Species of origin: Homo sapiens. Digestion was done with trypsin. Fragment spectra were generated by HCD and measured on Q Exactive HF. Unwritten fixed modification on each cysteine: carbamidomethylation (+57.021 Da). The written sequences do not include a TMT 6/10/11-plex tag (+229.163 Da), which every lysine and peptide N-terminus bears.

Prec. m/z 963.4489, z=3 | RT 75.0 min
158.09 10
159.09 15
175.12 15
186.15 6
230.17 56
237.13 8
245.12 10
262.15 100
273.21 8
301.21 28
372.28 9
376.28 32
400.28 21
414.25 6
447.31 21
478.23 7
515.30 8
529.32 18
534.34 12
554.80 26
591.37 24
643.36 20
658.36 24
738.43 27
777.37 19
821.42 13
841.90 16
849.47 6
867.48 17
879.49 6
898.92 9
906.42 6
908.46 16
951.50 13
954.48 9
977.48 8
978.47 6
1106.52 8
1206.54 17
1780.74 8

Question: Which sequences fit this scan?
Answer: PSTQPRPDSWGEDNWEGLETDSR
Match probability: 0.99
Alternatives: none in contention

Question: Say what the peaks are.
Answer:
ion	m/z
y(1)-NH3	158.09
imm(W)	159.09
y(1)	175.12
whole tag	230.17
y(2)-NH3	245.12
y(2)	262.15
b(2)	414.25
y(4)	478.23
b(3)	515.30
b(8)^2	554.80
b(4)	643.36
y(7)	777.37
b(13)^2	841.90
b(6)-NH3	879.49
b(14)^2	898.92
y(8)	906.42
y(10)	1206.54
y(15)	1780.74